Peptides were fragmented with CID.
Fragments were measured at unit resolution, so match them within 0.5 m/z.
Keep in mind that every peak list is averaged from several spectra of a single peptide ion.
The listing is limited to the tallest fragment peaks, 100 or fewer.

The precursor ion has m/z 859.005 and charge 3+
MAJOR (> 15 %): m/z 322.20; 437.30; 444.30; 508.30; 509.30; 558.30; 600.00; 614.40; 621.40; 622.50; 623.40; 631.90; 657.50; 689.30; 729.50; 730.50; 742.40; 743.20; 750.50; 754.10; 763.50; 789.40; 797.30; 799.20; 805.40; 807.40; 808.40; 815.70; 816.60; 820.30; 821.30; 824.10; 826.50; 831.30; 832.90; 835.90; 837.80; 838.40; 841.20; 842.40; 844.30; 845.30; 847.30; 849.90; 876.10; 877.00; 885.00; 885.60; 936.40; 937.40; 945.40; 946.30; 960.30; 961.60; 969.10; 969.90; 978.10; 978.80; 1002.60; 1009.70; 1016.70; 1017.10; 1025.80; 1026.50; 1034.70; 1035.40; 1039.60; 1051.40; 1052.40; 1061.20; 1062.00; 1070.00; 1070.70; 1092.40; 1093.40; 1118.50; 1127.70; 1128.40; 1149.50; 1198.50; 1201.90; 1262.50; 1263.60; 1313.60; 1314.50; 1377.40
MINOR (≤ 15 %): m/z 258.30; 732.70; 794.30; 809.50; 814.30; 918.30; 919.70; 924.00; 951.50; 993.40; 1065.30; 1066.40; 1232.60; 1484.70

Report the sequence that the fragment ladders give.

Precursor: m/z 859.005; charge: 3+; neutral mass: 2573.993 Da.

y ions: C-terminus first, starting mass water plus a proton (19.018):
y2 322.20: +303.18 = perhaps F + R, or M(+15.99) + R (order unknown)
y3 437.30: +115.10 = D
y4 508.30: +71.00 = A
y5 621.40: +113.10 = L/I
y6 750.50: +129.10 = E
y7 807.40: +56.90 = G
y8 936.40: +129.00 = E
y9 1051.40: +115.00 = D
y10 1198.50: +147.10 = possibly F, or M(+15.99)
y11 1313.60: +115.10 = D
Whole peptide (MH+) minus the last y ion: 1261.40 = an unread stretch

The b ladder begins at 1.007 (a proton) and is read from the N-terminus:
b ion 558.30: +557.29 = an unread stretch
b ion 729.50: +171.20 = perhaps G + N (order unknown)
b ion 844.30: +114.80 = D
b ion 945.40: +101.10 = T
b ion 1092.40: +147.00 = possibly F, or M(+15.99)
b ion 1149.50: +57.10 = G
b ion 1262.50: +113.00 = L/I

That gives [557.29][171.20]DT[147.00]GLD[147.10]DEGELAD[303.18]; these steps do not settle the rest. Leu and Ile weigh the same, so both are written L.

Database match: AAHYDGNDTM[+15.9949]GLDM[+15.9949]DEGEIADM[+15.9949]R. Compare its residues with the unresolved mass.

557.29 Da is AAHYD, whose residues add up to 557.223.
171.20 Da is GN, whose residues add up to 171.064.
147.00 Da is M[+15.9949], whose residues add up to 147.035.
147.10 Da is M[+15.9949], whose residues add up to 147.035.
303.18 Da is M[+15.9949]R, whose residues add up to 303.137.
Total: 2573.994 Da calculated, 2573.993 Da from the precursor.

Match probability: 99%
Peak annotations:
y2	322.20
y3	437.30
y4	508.30
y5	621.40
y6	750.50
y7	807.40
y8	936.40
y9	1051.40
y10	1198.50
y10 2+	600.00
y11	1313.60
y11 2+	657.50
y13 2+	742.40
y16 2+	924.00
y18 2+	1009.70
b5	558.30
b7	729.50
b8	844.30
b9	945.40
b10	1092.40
b11	1149.50
b12	1262.50
b12 2+	631.90
b13 2+	689.30
b15 2+	820.30
b16 2+	885.00
b18 2+	978.10
b19 2+	1034.70
b20 2+	1070.00
b21 2+	1127.70
y7-H2O	789.40
b18-H2O 2+	969.10
b21-H2O 2+	1118.50
y4 isotope	509.30
y5 isotope	622.50
y7 isotope	808.40
b8 isotope	845.30
y8 isotope	937.40
b10 isotope	1093.40
b12 isotope	1263.60
y11 isotope	1314.50